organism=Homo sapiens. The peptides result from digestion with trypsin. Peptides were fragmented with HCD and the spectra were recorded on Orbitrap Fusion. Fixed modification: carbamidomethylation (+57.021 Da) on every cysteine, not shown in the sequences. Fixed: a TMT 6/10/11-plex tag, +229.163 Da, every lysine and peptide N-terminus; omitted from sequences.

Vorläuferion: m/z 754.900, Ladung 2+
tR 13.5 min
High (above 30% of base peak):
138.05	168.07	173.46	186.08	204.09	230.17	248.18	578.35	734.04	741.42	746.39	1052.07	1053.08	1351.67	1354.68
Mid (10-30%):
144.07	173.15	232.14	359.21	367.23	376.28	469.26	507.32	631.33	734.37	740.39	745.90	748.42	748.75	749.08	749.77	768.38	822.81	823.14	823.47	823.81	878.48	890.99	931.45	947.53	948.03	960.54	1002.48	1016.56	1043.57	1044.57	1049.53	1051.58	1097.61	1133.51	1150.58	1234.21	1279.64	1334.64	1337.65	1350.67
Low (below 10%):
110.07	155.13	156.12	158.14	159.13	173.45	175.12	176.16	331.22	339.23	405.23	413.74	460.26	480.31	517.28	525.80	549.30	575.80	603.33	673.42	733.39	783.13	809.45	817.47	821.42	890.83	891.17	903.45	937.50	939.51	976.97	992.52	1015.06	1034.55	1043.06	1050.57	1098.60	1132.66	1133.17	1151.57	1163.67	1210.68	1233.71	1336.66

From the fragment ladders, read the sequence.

The precursor sits at m/z 754.900 with charge 2+, so the neutral mass is 1507.785 Da.

The y ions, taken from the C-terminus, build up from water plus a proton (19.018):
y1 376.28: +357.26 = K(+229.16)
y2 507.32: +131.04 = M
y3 578.35: +71.03 = A
y4 741.42: +163.07 = Y
y5 878.48: +137.06 = H
y6 992.52: +114.04 = N
y7 1049.53: +57.01 = G
y8 1150.58: +101.05 = T
MH+ exceeds the last y ion by 358.21, corresponding to E with the terminal +229.16

Reading from the N-terminal end, the b series starts at a proton (1.007):
b1 359.21: +358.20 = E with the terminal +229.16
b2 460.26: +101.05 = T
b3 517.28: +57.02 = G
b4 631.33: +114.05 = N
b5 768.38: +137.05 = H
b6 931.45: +163.07 = Y
b7 1002.48: +71.03 = A
b8 1133.51: +131.03 = M
From the last b ion to the whole peptide (MH+, less water): 357.27 = K(+229.16)

The peptide in the match is ETGNHYAMK, at 1507.786 Da by calculation.

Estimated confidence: 0.99
What each peak is: imm(H) (110.07), cleaved tag (230.17), a1 (331.22), b1 (359.21), y1 (376.28), b2 (460.26), y2 (507.32), b3 (517.28), y8++ (575.80), y3 (578.35), a4 (603.33), b4 (631.33), a5 (740.39), y4 (741.42), parent-H2O++ (745.90), parent-NH3++ (746.39), b5 (768.38), y5 (878.48), a6 (903.45), b6 (931.45), y6 (992.52), b7 (1002.48), y7 (1049.53), b8 (1133.51), y8 (1150.58)